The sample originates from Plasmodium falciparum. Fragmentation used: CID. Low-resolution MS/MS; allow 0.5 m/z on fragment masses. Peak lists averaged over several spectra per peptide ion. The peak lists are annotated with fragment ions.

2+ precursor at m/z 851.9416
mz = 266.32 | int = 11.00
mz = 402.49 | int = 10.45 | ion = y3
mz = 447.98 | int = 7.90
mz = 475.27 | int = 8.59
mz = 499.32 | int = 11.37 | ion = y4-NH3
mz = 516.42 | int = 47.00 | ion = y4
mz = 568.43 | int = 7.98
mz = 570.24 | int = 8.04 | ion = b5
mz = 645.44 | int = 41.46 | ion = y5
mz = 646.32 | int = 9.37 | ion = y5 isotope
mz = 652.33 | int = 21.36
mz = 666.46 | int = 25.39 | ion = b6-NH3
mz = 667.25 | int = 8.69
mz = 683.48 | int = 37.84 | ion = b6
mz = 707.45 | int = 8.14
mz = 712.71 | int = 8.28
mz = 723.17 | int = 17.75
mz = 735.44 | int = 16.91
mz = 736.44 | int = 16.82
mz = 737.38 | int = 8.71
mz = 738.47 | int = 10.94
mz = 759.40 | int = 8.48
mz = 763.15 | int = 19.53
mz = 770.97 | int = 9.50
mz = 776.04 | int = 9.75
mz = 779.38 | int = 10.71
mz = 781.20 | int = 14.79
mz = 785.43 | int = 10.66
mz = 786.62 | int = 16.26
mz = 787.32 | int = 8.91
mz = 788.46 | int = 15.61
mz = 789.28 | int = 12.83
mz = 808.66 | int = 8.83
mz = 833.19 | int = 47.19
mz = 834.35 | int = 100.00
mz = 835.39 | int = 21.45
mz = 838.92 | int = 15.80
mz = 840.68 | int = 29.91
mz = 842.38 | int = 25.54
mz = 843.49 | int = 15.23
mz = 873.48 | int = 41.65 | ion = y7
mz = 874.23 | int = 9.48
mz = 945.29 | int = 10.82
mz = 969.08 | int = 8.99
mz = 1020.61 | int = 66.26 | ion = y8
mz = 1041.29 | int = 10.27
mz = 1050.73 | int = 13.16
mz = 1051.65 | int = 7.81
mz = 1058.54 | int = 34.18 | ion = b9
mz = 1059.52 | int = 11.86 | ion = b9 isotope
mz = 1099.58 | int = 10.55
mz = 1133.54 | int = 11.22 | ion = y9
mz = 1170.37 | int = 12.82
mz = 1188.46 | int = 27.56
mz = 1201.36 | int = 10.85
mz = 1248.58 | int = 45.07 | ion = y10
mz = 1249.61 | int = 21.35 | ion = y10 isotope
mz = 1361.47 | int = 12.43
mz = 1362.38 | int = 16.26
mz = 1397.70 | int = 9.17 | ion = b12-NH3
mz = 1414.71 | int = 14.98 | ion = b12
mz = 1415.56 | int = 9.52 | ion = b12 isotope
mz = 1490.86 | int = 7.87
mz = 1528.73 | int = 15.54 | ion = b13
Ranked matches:
1) NVQIDIFDIENINR, very high, 99%
Elemental formula: C74H119N21O25
Calculated monoisotopic mass: 1701.8686 Da
Matched intensity: 40%
Bond coverage: 9 of 13